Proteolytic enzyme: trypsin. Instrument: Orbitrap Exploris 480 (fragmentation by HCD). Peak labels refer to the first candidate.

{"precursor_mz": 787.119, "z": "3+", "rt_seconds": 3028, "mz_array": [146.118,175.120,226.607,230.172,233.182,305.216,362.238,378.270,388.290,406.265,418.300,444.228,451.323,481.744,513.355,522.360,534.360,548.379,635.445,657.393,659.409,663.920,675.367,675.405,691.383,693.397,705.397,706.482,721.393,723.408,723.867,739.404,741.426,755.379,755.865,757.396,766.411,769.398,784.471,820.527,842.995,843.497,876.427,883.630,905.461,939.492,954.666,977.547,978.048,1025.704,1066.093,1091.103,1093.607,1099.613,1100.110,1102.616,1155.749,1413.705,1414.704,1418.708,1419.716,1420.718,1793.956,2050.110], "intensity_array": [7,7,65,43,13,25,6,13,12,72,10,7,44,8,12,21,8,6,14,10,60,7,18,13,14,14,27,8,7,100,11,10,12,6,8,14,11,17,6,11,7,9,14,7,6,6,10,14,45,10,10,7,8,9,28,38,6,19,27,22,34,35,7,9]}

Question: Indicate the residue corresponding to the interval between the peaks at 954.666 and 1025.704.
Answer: The two peaks differ by 71.038; this matches alanine (A), residue mass 71.037.

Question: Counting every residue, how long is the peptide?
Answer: It has 15 residues.

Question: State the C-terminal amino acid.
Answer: Lysine, symbol K.

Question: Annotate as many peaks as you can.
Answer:
451.323 → y1 +K[TMTpro]
883.630 → y2 +K[TMTpro]
954.666 → y3 +A
1025.704 → y4 +A
513.355 → y4^2
663.920 → y7^2 +TAE
842.995 → y11^2
977.547 → y14^2 +PGD
406.265 → b1 +[TMTpro]-T
675.367 → b4 +PGD
905.461 → b6 +TE
378.270 → a1
305.216 → tag ion
843.497 → y11^2 M+1

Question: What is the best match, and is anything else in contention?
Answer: [TMTpro]-TPGDTEGATAEAAK[TMTpro]K[TMTpro]
Posterior probability: 0.99

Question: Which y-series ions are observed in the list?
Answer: y1, y2, y3, y4, y7, y11 and y14.

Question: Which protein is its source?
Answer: Cortactin-binding protein 2 (Cttnbp2, B9EJA2), residues 15 to 29.

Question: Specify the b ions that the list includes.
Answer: b1, b4 and b6.

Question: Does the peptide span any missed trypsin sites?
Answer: n = 1; after K14.